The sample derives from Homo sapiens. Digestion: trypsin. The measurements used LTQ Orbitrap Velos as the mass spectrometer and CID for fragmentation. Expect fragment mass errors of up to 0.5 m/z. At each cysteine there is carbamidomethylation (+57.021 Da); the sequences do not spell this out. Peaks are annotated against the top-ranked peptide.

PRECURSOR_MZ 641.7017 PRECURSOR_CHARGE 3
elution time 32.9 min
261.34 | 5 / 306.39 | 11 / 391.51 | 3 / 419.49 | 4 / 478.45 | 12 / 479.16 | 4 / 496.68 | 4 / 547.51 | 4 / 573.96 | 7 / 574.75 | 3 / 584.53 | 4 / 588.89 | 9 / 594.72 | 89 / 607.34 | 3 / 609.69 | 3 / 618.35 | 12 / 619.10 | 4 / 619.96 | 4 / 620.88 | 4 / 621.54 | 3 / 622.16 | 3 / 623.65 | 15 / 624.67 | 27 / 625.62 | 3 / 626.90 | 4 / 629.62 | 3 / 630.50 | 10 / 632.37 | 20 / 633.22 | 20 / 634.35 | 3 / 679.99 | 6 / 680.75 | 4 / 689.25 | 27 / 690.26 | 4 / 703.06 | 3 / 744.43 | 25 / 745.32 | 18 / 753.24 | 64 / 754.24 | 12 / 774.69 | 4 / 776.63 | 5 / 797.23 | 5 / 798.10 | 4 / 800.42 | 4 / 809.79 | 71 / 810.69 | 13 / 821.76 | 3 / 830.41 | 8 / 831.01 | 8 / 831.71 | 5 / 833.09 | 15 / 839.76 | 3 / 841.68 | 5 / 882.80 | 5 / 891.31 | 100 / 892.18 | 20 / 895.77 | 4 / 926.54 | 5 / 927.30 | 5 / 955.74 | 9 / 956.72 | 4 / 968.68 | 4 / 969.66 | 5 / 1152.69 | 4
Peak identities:
630.50	y5
955.74	y8
478.45	y8++
573.96	y10++
624.67	y11++
689.25	y12++
753.24	y13++
809.79	y14++
891.31	y15++
594.72	y15+++
926.54	y16++
618.35	y16+++
306.39	b3
419.49	b4
547.51	b5
968.68	b9
744.43	y13-H2O++ or y13-NH3++
956.72	y8 isotope
Top hit: AAYLQETGK(+6)PLDETLK(+6)K(+6)
Reliability: 99%
Calculated monoisotopic mass: 1922.0859 Da | Error: -1.4 ppm | Intensity explained: 62% | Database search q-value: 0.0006 | Protein match: Annexin A1 (ANXA1, P04083) | Position in protein: 82-98